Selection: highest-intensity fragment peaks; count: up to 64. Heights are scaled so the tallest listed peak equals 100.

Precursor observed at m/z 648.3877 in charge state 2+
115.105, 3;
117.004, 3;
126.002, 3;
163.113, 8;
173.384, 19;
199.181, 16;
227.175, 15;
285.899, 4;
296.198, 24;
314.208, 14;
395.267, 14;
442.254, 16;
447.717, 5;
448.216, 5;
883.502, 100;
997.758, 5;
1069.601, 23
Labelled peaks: 883.502: y9, 442.254: y9^2, 1069.601: y11, 227.175: b2, 314.208: b3, 296.198: b3-H2O, 395.267: b4-H2O, 199.181: a2
Putative peptide: ILSVPVGDGLLGR
P(correct): 85%
Alternative assignments: something unlisted - 15%
Mods: none; Elemental formula: C58H102N16O17; Calculated mass: 1294.7609 Da; Mass error: -0.0 ppm; Intensity explained: 80%; Bond coverage: 3 of 12; Cleavage: one end was not made by the enzyme; Order not fixed by the main ion series: P5-R13

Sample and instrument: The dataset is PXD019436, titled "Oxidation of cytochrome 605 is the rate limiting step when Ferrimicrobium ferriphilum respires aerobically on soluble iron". The specimen is from Ferrimicrobium acidiphilum DSM 19497. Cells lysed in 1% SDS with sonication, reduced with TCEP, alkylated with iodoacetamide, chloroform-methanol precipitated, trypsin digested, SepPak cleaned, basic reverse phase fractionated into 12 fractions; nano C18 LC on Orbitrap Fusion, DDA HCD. Conditions of this sample: strain: DSM 19497; material: cells. Cleavage enzyme: trypsin. The spectra come from Orbitrap Fusion, and fragmentation was by HCD.